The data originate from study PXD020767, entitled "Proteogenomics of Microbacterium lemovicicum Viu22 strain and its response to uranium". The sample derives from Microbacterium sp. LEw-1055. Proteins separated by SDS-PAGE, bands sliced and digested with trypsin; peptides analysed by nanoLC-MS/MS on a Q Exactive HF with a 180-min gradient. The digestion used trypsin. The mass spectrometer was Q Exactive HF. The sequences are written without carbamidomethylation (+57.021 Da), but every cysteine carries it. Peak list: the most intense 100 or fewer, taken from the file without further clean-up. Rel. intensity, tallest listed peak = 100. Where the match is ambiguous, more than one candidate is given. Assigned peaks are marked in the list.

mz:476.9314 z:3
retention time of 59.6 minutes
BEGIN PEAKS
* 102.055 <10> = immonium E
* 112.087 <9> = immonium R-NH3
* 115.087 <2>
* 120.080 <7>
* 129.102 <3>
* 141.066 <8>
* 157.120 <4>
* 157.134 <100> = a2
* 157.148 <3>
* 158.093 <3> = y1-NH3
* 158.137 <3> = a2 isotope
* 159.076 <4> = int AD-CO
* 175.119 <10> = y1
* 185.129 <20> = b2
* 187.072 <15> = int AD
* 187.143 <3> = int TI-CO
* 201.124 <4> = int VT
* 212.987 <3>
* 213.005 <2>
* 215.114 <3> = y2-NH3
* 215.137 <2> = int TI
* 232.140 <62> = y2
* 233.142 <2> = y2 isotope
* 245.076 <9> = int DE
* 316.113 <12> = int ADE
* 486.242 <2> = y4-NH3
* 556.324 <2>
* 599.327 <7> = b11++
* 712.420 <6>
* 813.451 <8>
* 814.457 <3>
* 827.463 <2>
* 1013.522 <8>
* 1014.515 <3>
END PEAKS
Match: AIADEVTIIRDGR
Confidence: 0.90
Modifications: none | Monoisotopic mass: 1427.7732 Da | Matched intensity: 81% | Bond coverage: 3 of 12 | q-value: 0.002 | Neutral mass: 1427.772 Da